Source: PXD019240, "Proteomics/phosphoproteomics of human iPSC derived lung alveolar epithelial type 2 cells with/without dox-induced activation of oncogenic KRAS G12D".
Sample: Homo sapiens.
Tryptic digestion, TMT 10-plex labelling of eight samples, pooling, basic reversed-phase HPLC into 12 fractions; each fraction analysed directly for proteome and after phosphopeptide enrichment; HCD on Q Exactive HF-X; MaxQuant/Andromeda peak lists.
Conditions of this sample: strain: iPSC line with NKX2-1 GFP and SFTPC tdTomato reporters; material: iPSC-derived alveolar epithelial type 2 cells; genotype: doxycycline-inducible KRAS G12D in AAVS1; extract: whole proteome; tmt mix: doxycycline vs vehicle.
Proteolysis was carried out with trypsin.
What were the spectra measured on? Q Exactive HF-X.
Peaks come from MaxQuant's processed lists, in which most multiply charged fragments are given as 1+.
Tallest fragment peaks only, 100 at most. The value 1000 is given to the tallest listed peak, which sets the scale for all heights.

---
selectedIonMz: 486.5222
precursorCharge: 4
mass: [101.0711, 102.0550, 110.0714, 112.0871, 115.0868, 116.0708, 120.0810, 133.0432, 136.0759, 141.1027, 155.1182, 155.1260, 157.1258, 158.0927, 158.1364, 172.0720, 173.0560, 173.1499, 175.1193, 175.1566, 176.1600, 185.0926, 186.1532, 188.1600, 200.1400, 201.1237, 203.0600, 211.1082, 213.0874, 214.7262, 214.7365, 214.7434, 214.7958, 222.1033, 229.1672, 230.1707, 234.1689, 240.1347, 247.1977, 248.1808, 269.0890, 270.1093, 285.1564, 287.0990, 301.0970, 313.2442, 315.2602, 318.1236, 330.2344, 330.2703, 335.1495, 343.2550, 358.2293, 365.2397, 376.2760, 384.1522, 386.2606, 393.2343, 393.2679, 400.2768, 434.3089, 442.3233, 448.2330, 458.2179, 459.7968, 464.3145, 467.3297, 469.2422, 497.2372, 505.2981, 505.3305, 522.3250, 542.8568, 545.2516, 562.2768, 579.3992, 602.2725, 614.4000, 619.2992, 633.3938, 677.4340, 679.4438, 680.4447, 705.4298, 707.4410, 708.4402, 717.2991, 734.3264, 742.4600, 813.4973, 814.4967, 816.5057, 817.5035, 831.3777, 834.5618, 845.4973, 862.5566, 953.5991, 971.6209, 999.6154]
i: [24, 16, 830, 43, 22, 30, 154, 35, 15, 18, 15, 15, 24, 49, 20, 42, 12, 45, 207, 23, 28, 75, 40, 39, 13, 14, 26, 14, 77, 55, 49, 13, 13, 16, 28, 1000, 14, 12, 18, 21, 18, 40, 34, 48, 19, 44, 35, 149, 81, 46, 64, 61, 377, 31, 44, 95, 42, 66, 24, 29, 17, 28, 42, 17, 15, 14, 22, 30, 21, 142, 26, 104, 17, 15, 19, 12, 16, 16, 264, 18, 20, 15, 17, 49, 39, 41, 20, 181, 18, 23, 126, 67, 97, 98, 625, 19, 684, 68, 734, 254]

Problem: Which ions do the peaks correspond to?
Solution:
175.1193: y1
335.1495: y2
448.2330: y3
562.2768: y4
619.2992: y5
734.3264: y6
831.3777: y7
358.2293: b1
505.2981: b2
862.5566: b3
999.6154: b4
158.0927: y1-NH3
318.1236: y2-NH3
545.2516: y4-NH3
602.2725: y5-NH3
717.2991: y6-NH3
330.2344: a1
834.5618: a3
971.6209: a4
172.0720: internal GN
173.0560: internal DG
185.0926: internal PD-CO
213.0874: internal PD
270.1093: internal PDG
285.1564: internal GNI
287.0990: internal DGN
384.1522: internal PDGN
497.2372: internal PDGNI
505.3305: internal FK[+229.1629]
101.0711: imm Q
110.0714: imm H
112.0871: imm R-NH3
120.0810: imm F
133.0432: imm C(cam)
230.1707: tag ion

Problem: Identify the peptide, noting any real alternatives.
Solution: [+229.1629]-QFK[+229.1629]HLPDGNIC[+57.0215]R (99%)

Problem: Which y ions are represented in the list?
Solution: y1, y2, y3, y4, y5, y6 and y7.

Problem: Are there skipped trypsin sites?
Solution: It contains 1, located after K3.

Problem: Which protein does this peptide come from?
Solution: Serine hydrolase BPHL (BPHL, Q86WA6), residues 215 to 226.

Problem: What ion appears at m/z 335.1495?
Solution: The peak at m/z 335.1495 is the ion y2, which here means the last 2 residues (CR), charge 1+.